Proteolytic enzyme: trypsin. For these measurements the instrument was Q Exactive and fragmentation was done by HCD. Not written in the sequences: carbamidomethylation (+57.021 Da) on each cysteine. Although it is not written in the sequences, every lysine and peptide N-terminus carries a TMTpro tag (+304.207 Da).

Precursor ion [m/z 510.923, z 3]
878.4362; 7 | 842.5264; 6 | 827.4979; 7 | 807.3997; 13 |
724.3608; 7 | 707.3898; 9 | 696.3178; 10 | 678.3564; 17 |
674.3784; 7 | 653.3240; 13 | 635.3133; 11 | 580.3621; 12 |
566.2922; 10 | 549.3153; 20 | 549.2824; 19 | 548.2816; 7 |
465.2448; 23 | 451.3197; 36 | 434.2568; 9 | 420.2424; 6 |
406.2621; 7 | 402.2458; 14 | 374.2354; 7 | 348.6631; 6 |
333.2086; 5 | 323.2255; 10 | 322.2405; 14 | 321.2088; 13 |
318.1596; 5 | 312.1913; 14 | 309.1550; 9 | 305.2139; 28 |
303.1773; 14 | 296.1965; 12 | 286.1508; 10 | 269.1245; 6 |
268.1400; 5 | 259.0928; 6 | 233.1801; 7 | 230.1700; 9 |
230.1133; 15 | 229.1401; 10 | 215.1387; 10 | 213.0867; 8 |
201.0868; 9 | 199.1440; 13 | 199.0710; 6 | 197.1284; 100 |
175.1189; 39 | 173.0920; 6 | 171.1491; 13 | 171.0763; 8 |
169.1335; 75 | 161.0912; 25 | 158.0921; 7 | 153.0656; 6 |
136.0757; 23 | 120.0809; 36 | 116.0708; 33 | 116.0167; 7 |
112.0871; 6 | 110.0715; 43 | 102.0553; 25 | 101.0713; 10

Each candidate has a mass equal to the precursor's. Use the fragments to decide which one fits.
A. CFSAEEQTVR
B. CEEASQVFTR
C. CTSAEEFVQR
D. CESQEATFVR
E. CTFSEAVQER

Option C, CTSAEEFVQR. Matched ions (b and y): 2 for A, 2 for B, 11 for C, 2 for D and 3 for E.

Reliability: 99%
Ions assigned: [(101.0713, "Q immonium"), (102.0553, "E immonium"), (112.0871, "R-NH3 immonium"), (120.0809, "F immonium"), (158.0921, "y1-NH3"), (175.1189, "y1"), (286.1508, "y2-NH3"), (303.1773, "y2"), (305.2139, "cleaved tag"), (402.2458, "y3"), (465.2448, "b1"), (548.2816, "b2-H2O"), (549.3153, "y4"), (566.2922, "b2"), (635.3133, "b3-H2O"), (653.3240, "b3"), (678.3564, "y5"), (724.3608, "b4"), (807.3997, "y6"), (878.4362, "y7")]